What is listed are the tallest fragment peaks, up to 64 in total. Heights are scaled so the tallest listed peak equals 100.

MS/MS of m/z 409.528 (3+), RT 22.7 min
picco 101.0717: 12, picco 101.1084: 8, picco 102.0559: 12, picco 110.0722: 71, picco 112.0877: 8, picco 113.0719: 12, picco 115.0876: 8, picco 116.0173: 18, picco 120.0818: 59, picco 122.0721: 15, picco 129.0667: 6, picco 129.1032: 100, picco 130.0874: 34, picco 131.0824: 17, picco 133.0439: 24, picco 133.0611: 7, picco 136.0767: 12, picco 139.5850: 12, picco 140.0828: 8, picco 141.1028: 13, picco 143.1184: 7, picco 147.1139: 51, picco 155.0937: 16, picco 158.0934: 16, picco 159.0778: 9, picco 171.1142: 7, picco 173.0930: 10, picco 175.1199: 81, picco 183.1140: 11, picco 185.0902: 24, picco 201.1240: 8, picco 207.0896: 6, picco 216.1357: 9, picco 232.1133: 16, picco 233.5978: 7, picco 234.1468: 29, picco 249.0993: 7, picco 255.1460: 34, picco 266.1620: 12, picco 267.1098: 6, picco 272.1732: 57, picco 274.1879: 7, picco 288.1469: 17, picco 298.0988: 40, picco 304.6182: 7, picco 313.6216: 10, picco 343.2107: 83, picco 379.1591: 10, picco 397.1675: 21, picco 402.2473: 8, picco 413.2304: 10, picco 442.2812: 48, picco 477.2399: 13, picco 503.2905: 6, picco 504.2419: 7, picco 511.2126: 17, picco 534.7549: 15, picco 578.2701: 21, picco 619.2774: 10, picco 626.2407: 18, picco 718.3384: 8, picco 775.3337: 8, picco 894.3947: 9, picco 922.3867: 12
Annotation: imm K at 101.1084, imm E at 102.0559, imm R-NH3 at 112.0877, imm F at 120.0818, y(1)-H2O at 129.1032, y(1)-NH3 at 130.0874, a(2) at 131.0824, y(1) at 147.1139, b(2) at 159.0778, y(2)-H2O at 216.1357, y(2) at 234.1468, y(8) 2+ at 477.2399, y(9) 2+ at 534.7549, y(10) 2+ at 578.2701
What it could be:
- ASDDRAETFSK (99%)
Elemental formula: C50H79N15O21
Calculated mass: 1225.5575 Da
Backbone bonds with an ion: 5 of 10
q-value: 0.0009
Taxon: Candida albicans
Observed mass: 1225.562 Da
Stretches of unproven order: D4-F9

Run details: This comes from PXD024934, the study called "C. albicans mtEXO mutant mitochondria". The sample originates from Candida albicans. Conditions of this sample: material: isolated mitochondria; extract: FASP trypsin digest. The protease used was trypsin. Precursors were fragmented using HCD; instrument: LTQ Orbitrap Elite.